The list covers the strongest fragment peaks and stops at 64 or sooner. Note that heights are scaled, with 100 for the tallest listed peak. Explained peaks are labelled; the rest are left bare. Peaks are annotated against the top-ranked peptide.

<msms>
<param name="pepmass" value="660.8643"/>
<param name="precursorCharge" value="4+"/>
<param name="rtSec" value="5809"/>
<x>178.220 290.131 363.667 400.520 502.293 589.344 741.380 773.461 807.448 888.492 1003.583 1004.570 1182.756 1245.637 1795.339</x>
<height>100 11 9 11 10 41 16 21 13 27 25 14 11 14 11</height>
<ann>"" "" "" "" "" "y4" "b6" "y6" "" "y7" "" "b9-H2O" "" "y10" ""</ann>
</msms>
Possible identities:
  LAK[GG]ENAPAIIFIDEIDAIATK[GG]R	0.35

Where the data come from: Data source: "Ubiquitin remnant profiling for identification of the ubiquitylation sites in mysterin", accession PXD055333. Source species: Homo sapiens. Recorded for this sample: strain: HEK293T; material: cells; genotype: mysterin RING finger mutant (H4014N) overexpression; extract: K-ε-GG ubiquitin remnant peptide enrichment. For digestion, trypsin was used. Tandem mass spectra were obtained on Orbitrap Fusion Lumos by means of HCD fragmentation.